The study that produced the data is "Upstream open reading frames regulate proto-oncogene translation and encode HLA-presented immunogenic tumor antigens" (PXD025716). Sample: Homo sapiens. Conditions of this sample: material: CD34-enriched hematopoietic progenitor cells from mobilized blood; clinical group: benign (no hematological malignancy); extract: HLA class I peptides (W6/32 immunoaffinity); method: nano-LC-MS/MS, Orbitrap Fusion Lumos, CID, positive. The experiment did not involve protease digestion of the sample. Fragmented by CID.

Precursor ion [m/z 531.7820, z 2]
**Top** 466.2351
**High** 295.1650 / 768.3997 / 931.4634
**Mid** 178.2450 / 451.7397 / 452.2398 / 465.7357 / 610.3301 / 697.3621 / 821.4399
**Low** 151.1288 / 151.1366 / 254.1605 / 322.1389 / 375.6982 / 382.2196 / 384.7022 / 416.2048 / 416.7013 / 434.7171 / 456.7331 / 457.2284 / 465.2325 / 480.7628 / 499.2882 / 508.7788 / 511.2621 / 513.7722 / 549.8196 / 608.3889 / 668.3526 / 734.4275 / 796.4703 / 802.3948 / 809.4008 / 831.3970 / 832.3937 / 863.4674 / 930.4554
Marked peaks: 295.17 y2+ +YL; 809.40 y7+; 254.16 b2+ +RP; 382.22 b3+ +Q; 511.26 b4+ +E; 610.33 b5+ +V; 697.36 b6+ +S; 768.40 b7+ +A; 384.70 b7++; 931.46 b8+ +Y; 466.24 b8++; 375.70 b7-H2O++; 457.23 b8-H2O++; 322.14 internal SAY
Candidate: RPQEVSAYL - 0.99
Theoretical neutral mass: 1061.5506 Da | Protein match: Armadillo repeat-containing protein 6 (ARMC6, Q6NXE6) | Protein positions: 106-114 | Measured neutral mass: 1061.549 Da